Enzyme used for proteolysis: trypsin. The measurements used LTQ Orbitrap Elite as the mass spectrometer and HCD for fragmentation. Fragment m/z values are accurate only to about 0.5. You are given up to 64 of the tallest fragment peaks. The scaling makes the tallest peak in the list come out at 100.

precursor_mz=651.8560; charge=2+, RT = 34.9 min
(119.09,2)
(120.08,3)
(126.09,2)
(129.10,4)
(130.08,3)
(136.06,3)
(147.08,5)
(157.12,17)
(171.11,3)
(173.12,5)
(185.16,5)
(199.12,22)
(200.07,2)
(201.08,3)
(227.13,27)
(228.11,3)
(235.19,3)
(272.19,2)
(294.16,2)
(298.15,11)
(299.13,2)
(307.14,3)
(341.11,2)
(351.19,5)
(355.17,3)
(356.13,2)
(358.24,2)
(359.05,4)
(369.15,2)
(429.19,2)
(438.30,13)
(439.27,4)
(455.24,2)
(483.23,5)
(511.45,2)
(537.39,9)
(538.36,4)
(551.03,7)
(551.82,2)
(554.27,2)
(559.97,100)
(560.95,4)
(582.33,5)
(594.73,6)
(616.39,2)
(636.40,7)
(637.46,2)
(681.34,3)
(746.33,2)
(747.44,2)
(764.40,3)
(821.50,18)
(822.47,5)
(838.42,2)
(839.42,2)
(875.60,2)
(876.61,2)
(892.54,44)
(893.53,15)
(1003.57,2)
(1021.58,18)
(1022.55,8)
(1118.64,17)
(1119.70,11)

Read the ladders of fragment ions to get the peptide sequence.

With a charge of 2+, the precursor at m/z 651.8560 amounts to 1301.697 Da as a neutral molecule.

The y series goes from the C-terminus, and its starting value is water plus a proton (19.018):
y1 147.08: +128.06 = K/Q
y2 294.16: +147.08 = F
y3 351.19: +57.03 = G
y4 438.30: +87.11 = S
y5 537.39: +99.09 = V
y6 636.40: +99.01 = V
y7 764.40: +128.00 = K/Q
y8 821.50: +57.10 = G
y9 892.54: +71.04 = A
y10 1021.58: +129.04 = E
y11 1118.64: +97.06 = P
Subtract the last y ion from the whole peptide (MH+): 184.06 = a gap that could be A + L/I, or P + S

Reading, N- to C-terminus: <gap 184.06>PEAG(K/Q)VVSGF(K/Q) (unresolved stretches are given as masses).

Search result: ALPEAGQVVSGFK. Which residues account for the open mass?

184.06: AL, 184.121 by calculation
Calculated mass 1301.698 Da; observed 1301.697 Da.

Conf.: 99%
Interpreted peaks:
147.08: y1
294.16: y2
351.19: y3
438.30: y4
537.39: y5
636.40: y6
764.40: y7
821.50: y8
892.54: y9
1021.58: y10
1118.64: y11
559.97: y11^2
185.16: b2
129.10: y1-H2O
1003.57: y10-H2O
157.12: a2
120.08: Imm-F
439.27: y4 13C
538.36: y5 13C
637.46: y6 13C
822.47: y8 13C
893.53: y9 13C
1022.55: y10 13C
1119.70: y11 13C